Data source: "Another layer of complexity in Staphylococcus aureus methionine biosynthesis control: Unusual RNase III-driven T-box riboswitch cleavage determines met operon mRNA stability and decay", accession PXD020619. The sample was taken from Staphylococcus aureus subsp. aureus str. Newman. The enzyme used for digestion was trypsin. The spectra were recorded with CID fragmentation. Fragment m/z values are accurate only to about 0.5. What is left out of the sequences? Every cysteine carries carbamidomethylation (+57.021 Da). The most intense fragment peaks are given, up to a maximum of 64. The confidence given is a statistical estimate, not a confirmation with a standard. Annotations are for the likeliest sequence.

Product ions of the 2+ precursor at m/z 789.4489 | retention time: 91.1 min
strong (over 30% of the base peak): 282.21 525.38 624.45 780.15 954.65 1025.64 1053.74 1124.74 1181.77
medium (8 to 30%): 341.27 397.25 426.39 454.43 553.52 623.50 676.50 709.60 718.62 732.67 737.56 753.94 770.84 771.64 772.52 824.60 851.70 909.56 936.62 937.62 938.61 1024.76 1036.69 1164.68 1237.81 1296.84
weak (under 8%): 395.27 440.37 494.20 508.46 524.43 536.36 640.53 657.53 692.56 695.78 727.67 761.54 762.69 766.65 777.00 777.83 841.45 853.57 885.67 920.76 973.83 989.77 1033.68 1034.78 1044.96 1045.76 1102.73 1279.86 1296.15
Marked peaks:
282.21	y2
397.25	y3
525.38	y4
624.45	y5
737.56	y6
851.70	y7
938.61	y8
1025.64	y9
1124.74	y10
1237.81	y11
676.50	y12²⁺
341.27	b3
454.43	b4
553.52	b5
640.53	b6
727.67	b7
841.45	b8
954.65	b9
1053.74	b10
1181.77	b11
1296.84	b12
508.46	y4-NH3
536.36	b5-NH3
623.50	b6-NH3
709.60	b7-H2O
824.60	b8-NH3
936.62	b9-H2O
937.62	b9-NH3
1036.69	b10-NH3
1164.68	b11-NH3
1279.86	b12-NH3
426.39	a4 or y7²⁺
780.15	parent-H2O²⁺
Leading candidate: ILNIVSSNIVQDPR[Label:13C(6)15N(4)]
Certainty: 99%
PTMs: a heavy SILAC label on R14; Formula: C62[13C]6H118N16[15N]4O22; Precursor error: +1.3 ppm; Intensity explained: 73%; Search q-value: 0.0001; Observed mass: 1576.883 Da; Order taken from the database: P13-R14